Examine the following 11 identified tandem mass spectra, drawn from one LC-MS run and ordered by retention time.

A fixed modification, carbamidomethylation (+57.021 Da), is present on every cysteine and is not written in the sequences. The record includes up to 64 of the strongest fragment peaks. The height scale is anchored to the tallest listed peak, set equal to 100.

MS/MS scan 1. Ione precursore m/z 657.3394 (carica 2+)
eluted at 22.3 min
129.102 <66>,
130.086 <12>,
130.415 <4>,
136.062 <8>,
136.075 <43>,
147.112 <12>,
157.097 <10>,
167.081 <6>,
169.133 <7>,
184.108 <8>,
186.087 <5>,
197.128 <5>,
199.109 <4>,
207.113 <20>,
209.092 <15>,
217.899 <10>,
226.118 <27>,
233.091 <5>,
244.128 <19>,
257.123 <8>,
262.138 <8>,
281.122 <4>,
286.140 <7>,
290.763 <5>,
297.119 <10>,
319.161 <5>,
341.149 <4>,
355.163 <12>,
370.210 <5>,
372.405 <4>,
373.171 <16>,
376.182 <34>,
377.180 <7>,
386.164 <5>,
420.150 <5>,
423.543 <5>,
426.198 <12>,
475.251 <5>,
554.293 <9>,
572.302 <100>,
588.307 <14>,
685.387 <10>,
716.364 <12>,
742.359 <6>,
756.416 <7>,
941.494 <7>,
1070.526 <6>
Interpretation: DKEGQAIPVGGDK
Confidence in the match: 99%
Marked peaks: 572.302 = y6 | 129.102 = y1-H2O | 376.182 = y4 | 226.118 = b2-H2O | 244.128 = b2 | 373.171 = b3 | 147.112 = y1 | 426.198 = internal PVGGD | 355.163 = b3-H2O | 130.086 = y1-NH3 | 157.097 = internal VG | 685.387 = y7 | 554.293 = y6-H2O | 257.123 = internal GQA | 262.138 = y2 | 941.494 = y10 | 756.416 = y8 | 169.133 = internal PV-CO | 475.251 = y5 | 386.164 = internal EGQA | 197.128 = internal PV | 319.161 = y3 | 370.210 = internal GQAI | 186.087 = internal GQ

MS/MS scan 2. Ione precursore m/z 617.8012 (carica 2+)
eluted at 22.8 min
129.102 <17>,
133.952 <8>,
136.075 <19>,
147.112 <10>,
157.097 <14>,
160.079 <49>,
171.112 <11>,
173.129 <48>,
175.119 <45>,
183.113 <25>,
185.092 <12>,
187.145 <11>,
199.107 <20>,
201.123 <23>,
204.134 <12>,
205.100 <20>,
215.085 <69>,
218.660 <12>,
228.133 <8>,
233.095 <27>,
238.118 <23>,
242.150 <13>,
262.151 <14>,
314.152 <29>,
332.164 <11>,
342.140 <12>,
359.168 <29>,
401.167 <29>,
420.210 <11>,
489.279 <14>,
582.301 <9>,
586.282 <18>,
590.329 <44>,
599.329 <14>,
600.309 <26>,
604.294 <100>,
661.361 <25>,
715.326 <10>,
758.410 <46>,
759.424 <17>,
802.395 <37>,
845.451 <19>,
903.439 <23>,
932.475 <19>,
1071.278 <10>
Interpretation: MTVTPTPSTDGK
Confidence in the match: 99%
Marked peaks: 604.294 = y6 | 215.085 = b2-H2O | 802.395 = y8 | 401.167 = internal PSTD | 314.152 = b3-H2O | 233.095 = b2 | 903.439 = y9 | 205.100 = a2 | 586.282 = y6-H2O | 129.102 = y1-H2O | 204.134 = y2 | 420.210 = y4 | 332.164 = b3 | 147.112 = y1

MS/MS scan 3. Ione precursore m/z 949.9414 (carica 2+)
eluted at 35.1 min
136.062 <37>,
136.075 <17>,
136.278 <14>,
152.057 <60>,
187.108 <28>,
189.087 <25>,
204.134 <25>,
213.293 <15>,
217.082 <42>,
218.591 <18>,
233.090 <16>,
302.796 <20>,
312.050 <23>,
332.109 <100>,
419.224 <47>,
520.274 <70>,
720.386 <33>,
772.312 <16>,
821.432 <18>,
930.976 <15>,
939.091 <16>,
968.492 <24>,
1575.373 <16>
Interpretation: SEDVSNNGQFTSITSQGK
Confidence in the match: 90%
Marked peaks: 332.109 = b3 | 520.274 = y5 | 419.224 = y4 | 217.082 = b2 | 720.386 = y7 | 187.108 = y2-NH3 | 189.087 = a2 | 204.134 = y2 | 968.492 = y9 | 821.432 = y8

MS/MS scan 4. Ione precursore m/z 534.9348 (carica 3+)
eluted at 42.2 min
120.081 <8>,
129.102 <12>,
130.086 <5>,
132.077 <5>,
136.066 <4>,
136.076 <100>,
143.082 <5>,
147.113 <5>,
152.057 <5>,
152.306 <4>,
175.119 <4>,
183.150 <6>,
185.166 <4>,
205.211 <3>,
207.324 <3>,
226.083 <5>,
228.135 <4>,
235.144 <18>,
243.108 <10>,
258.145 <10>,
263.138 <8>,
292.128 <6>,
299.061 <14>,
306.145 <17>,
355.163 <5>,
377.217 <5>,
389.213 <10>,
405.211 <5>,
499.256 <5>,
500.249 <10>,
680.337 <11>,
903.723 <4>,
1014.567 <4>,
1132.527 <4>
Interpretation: AAYVLNQYYQNQK
Confidence in the match: 99%
Marked peaks: 136.076 = immonium Y | 235.144 = internal YV-CO | 306.145 = b3 | 129.102 = y1-H2O | 680.337 = y5 | 243.108 = internal NQ | 500.249 = y4-NH3 | 389.213 = y3 | 258.145 = y2-NH3 | 263.138 = internal YV | 292.128 = internal QY | 377.217 = a4 | 405.211 = b4 | 143.082 = b2 | 147.113 = y1 | 130.086 = y1-NH3 | 228.135 = internal LN

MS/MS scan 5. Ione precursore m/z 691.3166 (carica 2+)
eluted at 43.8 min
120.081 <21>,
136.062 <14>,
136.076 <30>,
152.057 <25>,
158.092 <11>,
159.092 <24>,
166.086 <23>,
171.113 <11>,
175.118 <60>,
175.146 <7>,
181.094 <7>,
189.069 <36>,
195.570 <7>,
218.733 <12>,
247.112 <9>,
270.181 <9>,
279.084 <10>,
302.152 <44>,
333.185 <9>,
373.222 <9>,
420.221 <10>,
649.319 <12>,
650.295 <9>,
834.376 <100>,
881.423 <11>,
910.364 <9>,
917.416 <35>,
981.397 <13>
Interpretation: MGLVM[+15.9949]PSCSIDR
Confidence in the match: 99%
Marked peaks: 834.376 = y7 | 175.118 = y1 | 302.152 = b3 | 189.069 = b2 | 917.416 = y8-CH4SO | 158.092 = y1-NH3 | 171.113 = internal GL | 270.181 = internal GLV | 247.112 = internal VM[+15.9949] | 650.295 = y5

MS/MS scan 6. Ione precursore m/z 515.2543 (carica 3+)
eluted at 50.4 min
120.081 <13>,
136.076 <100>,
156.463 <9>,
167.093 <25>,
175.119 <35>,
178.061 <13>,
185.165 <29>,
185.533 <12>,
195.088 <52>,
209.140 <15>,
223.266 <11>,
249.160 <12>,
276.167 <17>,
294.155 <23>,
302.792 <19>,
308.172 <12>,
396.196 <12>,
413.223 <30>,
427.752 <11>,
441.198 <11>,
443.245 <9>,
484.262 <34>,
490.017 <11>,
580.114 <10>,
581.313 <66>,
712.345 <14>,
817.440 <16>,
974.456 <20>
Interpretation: YLGHVFDMPAHTR
Confidence in the match: 99%
Marked peaks: 136.076 = immonium Y | 581.313 = y5 | 195.088 = internal GH | 175.119 = y1 | 484.262 = y4 | 413.223 = y3 | 167.093 = internal GH-CO | 294.155 = internal GHV | 974.456 = y8 | 276.167 = y2 | 712.345 = y6 | 120.081 = immonium F | 249.160 = a2 | 396.196 = y3-NH3 | 308.172 = internal LGH

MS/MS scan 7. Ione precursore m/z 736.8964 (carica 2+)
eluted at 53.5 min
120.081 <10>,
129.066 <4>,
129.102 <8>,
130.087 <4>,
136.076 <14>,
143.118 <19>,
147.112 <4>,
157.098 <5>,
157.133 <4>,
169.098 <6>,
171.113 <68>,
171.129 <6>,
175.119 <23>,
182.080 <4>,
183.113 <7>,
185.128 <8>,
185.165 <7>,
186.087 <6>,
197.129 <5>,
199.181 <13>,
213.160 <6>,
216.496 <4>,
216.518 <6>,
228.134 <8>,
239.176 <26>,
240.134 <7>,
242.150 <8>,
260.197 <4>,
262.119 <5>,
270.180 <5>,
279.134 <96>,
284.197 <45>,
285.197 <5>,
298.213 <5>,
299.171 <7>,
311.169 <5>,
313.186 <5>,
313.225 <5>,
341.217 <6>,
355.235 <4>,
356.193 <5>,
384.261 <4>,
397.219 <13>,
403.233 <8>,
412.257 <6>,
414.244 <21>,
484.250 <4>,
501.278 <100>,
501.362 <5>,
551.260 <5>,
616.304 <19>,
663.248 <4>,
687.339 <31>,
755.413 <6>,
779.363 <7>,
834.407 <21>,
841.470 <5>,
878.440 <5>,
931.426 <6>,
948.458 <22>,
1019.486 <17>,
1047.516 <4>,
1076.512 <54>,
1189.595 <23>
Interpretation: VAILGANFADSPAAR
Confidence in the match: 99%
Marked peaks: 501.278 = y5 | 171.113 = b2 | 1076.512 = y11 | 284.197 = b3 | 687.339 = y7 | 1189.595 = y12 | 175.119 = y1 | 948.458 = y9 | 414.244 = y4 | 834.407 = y8 | 143.118 = a2 | 616.304 = y6 | 1019.486 = y10 | 397.219 = y4-NH3 | 120.081 = immonium F | 185.128 = internal AI | 242.150 = internal LGA | 240.134 = internal PAA | 169.098 = internal PA | 186.087 = internal AN | 931.426 = y9-NH3 | 262.119 = internal NF | 298.213 = internal AIL | 356.193 = internal LGAN | 129.066 = internal GA | 355.235 = internal AILG | 157.133 = internal AI-CO | 484.250 = y5-NH3
Looks chimeric with: LGEHNIDVLEGNEQFINAAK, charge 3, m/z 737.71; its peaks: 147.112 = y1 | 403.233 = y4 | 551.260 = b5 | 779.363 = b7 | 878.440 = b8

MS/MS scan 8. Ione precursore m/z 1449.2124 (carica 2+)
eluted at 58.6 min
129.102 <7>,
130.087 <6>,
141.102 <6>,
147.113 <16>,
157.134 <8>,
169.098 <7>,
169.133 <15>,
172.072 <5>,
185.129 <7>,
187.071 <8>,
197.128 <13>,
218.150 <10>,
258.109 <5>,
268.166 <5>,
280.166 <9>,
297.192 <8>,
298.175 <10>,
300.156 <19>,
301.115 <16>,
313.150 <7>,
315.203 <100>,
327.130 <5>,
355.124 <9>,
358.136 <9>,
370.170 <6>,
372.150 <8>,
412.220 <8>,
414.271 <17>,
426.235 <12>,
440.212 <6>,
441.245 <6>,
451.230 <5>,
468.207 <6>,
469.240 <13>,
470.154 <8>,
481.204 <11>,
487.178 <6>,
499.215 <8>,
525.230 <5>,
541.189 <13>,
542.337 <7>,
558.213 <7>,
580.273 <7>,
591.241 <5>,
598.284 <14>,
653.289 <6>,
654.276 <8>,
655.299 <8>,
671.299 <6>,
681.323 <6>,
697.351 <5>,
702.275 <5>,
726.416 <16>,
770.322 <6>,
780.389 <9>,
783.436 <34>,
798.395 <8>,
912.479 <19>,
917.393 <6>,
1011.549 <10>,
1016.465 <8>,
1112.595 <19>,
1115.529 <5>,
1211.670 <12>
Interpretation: AIDANGEPVTQGGDDFVVTVEGPSGAVPAK
Confidence in the match: 90%
Marked peaks: 315.203 = y3 | 783.436 = y9 | 1112.595 = y12 | 300.156 = b3 | 912.479 = y10 | 414.271 = y4 | 147.113 = y1 | 726.416 = y8 | 301.115 = internal DAN | 169.133 = internal PV-CO | 197.128 = internal PV | 1211.670 = y13 | 426.235 = internal PVTQ | 298.175 = y3-NH3 | 1011.549 = y11 | 218.150 = y2 | 358.136 = internal DANG | 187.071 = internal DA | 412.220 = internal PSGAV | 157.134 = a2 | 297.192 = y3-H2O | 654.276 = b7-NH3 | 372.150 = internal ANGE | 185.129 = b2 | 129.102 = y1-H2O | 313.150 = internal PSGA | 169.098 = internal PA | 671.299 = b7 | 141.102 = internal PA-CO | 468.207 = b5-NH3 | 653.289 = b7-H2O | 130.087 = y1-NH3 | 525.230 = b6-NH3 | 172.072 = internal NG | 268.166 = internal AVP

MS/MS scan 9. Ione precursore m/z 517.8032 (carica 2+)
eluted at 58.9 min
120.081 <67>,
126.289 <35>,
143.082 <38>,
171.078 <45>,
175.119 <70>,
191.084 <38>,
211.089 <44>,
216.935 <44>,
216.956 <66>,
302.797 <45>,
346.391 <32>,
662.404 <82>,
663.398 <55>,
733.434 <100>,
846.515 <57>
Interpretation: STLANLFIR
Confidence in the match: 99%
Marked peaks: 733.434 = y6 | 662.404 = y5 | 175.119 = y1 | 120.081 = immonium F | 846.515 = y7 | 171.078 = b2-H2O

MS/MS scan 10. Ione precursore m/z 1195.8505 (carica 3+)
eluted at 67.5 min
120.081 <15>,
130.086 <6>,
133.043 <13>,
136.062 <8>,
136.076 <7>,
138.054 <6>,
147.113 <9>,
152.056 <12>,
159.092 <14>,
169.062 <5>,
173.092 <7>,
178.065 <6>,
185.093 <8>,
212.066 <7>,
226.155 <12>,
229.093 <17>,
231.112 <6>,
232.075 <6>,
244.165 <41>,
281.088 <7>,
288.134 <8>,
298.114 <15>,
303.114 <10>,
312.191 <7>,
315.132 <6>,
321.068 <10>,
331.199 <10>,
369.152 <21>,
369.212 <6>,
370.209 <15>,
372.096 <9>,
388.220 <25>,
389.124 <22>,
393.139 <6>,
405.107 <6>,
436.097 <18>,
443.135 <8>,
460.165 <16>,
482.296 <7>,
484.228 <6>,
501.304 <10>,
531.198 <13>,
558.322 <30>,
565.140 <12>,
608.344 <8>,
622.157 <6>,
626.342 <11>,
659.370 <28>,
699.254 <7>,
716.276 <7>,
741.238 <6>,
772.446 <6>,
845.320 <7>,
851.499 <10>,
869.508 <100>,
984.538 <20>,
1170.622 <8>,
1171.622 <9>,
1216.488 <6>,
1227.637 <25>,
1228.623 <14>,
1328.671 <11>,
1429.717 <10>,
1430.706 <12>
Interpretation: NNCAAGQEGSQVCCDEGFTATTGWDPLTGLGSPK
Confidence in the match: 99%
Marked peaks: 869.508 = y9 | 244.165 = y2 | 558.322 = y6 | 659.370 = y7 | 1227.637 = y12 | 388.220 = y4 | 389.124 = b3 | 984.538 = y10 | 436.097 = internal CCD | 229.093 = b2 | 460.165 = b4 | 120.081 = immonium F | 370.209 = y4-H2O | 159.092 = immonium W | 133.043 = immonium C(cam) | 531.198 = b5 | 565.140 = internal CCDE | 226.155 = y2-H2O | 1328.671 = y13 | 331.199 = y3 | 321.068 = internal CC | 501.304 = y5 | 303.114 = internal CAA | 851.499 = y9-H2O | 1429.717 = y14 | 1171.622 = y11 isotope | 372.096 = b3-NH3 | 147.113 = y1 | 443.135 = b4-NH3 | 185.093 = internal SP | 1170.622 = y11 | 173.092 = internal TA | 716.276 = b7 | 699.254 = b7-NH3 | 312.191 = internal PLT | 212.066 = b2-NH3 | 482.296 = internal PLTGL | 845.320 = b8 | 405.107 = internal CDE | 1216.488 = b12 | 369.212 = internal PLTG | 772.446 = y8 | 315.132 = internal GQE | 232.075 = internal CA | 130.086 = y1-NH3

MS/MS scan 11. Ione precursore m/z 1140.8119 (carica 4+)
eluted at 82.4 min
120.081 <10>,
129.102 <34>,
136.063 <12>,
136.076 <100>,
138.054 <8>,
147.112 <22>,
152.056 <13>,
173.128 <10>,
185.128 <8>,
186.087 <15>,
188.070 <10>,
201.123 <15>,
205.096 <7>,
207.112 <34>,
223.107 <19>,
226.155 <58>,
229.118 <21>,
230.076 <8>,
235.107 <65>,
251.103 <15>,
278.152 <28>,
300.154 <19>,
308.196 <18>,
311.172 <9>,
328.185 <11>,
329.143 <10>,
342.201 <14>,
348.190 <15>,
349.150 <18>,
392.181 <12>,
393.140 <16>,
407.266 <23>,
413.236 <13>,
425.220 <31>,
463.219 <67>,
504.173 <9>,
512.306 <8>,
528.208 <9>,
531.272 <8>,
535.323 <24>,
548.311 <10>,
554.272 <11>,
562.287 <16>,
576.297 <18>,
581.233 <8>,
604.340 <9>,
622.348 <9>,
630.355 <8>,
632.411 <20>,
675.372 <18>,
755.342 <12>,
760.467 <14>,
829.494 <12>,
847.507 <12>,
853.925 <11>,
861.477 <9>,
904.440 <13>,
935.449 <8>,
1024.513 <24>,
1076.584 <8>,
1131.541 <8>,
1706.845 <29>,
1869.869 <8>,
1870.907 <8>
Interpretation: YALDLVNDPKPPLVQSISYGQYGGDYPIEEVDRISNEFMK
Confidence in the match: 90%
Marked peaks: 136.076 = immonium Y | 463.219 = b4 | 235.107 = b2 | 226.155 = internal PK | 129.102 = y1-H2O | 207.112 = a2 | 425.220 = y3 | 1706.845 = y14 | 278.152 = y2 | 1024.513 = y8 | 535.323 = internal PPLVQ | 407.266 = internal PPLV | 147.112 = y1 | 229.118 = internal LD | 632.411 = internal PKPPLV | 300.154 = internal ALD | 223.107 = internal SY-CO | 349.150 = internal YGQ | 308.196 = internal PPL | 675.372 = b6 | 576.297 = b5 | 393.140 = internal YGGD | 186.087 = internal GQ | 348.190 = b3 | 201.123 = internal SI | 251.103 = internal SY | 342.201 = internal LDL | 413.236 = internal ALDL | 904.440 = b8 | 755.342 = y6 | 328.185 = internal DLV | 853.925 = y14²⁺ | 554.272 = y4 | 329.143 = internal VND | 548.311 = a5 | 120.081 = immonium F | 173.128 = internal SI-CO | 1131.541 = y19²⁺ | 935.449 = y15²⁺ | 185.128 = internal AL | 1869.869 = y15 | 230.076 = internal ND

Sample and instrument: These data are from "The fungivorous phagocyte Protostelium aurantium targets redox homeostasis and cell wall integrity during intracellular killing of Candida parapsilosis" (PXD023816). The study covers Lodderomyces parapsilosis and Planoprotostelium fungivorum. The study examines how the fungivorous amoeba Protostelium aurantium kills the pathogenic yeast Candida parapsilosis. Intracellular vesicles (cytoplasmic granules) of amoebae fed on C. parapsilosis were isolated, acid-extracted and analysed by proteomics to identify fungolytic vesicular proteins. Amoebae sonicated; granule-enriched pellet extracted with 2% acetic acid, concentrated (10 kDa filter), reduced, alkylated, precipitated, trypsin/LysC digested; nano-LC (Acclaim PepMap C18, 50 cm) on Q Exactive HF, positive mode, data-dependent Top15 HCD. Recorded for this sample: material: amoeba trophozoite cytoplasmic granules; medium: 2 mM phosphate buffer with Candida parapsilosis as food; extract: 2% acetic acid extract of membrane pellet, 10 kDa concentrated. Proteolysis: trypsin. Mass spectrometer: Q Exactive HF.